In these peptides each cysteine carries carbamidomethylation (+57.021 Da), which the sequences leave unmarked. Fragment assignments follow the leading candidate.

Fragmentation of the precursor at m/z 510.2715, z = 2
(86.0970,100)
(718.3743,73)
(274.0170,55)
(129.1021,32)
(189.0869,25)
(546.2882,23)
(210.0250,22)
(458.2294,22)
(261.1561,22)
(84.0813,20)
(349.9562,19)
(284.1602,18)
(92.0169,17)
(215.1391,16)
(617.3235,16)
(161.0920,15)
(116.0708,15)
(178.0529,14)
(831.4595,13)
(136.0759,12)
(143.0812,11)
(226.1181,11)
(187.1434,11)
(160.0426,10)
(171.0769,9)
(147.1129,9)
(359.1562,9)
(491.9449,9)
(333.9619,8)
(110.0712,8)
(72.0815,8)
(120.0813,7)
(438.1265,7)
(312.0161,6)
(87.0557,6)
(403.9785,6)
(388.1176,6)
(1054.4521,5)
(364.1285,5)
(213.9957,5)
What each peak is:
147.1129	y1
261.1561	y2
546.2882	y5
617.3235	y6
718.3743	y7
831.4595	y8
189.0869	b2
129.1021	y1-H2O
458.2294	y4-NH3
171.0769	b2-H2O
284.1602	b3-H2O
161.0920	a2
143.0812	int AA
187.1434	int TI-CO
215.1391	int TI
359.1562	int TAAD
72.0815	Imm-V
84.0813	Imm-K-NH3
86.0970	Imm-L/I
87.0557	Imm-N
Hits:
  STITAADVNK, probability 0.99
Formula: C42H74N12O17
Calculated mass: 1018.5295 Da
Matched intensity: 65%
Observed mass: 1018.528 Da
Stretches of unproven order: S1-T2, A6-V8

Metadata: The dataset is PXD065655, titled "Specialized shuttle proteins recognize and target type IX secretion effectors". Sample species: Flavobacterium johnsoniae. The protease here was trypsin. For these measurements the instrument was Q Exactive Plus. Peaks come from MaxQuant's processed lists, in which most multiply charged fragments are given as 1+.